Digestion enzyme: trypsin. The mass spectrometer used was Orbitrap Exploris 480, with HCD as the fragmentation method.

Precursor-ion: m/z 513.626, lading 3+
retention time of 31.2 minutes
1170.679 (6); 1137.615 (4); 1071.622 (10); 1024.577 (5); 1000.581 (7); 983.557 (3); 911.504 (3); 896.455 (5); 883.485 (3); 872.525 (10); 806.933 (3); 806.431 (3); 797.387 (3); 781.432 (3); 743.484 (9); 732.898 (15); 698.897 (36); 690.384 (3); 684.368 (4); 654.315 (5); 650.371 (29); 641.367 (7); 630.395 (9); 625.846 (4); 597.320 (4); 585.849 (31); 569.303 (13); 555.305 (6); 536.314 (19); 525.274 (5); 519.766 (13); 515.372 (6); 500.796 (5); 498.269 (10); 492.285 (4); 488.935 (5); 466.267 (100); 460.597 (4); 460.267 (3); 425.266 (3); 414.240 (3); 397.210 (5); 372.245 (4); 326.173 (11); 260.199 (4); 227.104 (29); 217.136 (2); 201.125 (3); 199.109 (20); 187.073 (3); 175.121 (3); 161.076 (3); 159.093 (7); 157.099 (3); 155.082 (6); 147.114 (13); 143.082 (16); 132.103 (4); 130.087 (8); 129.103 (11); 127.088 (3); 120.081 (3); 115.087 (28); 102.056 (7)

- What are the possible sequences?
  AAPEVAQELDRVLK (0.99)

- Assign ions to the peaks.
  y12+++ 466.267
y12++ 698.897
y10++ 585.849
internal PE 227.104
y11++ 650.371
a2+ 115.087
internal PE-CO 199.109
y9++ 536.314
b2+ 143.082
y1+ 147.114
y1-H2O+ 129.103
internal PEV 326.173
y9+ 1071.622
y7+ 872.525
y6+ 743.484
y5+ 630.395
y1-NH3+ 130.087
y11-H2O++ 641.367
y8+ 1000.581
imm(E) 102.056
y4+ 515.372
internal APEV 397.210
y8++ 500.796
internal PEVAQE 654.315
y6++ 372.245
y2+ 260.199
y8-NH3++ 492.285
y12-NH3++ 690.384
y8-NH3+ 983.557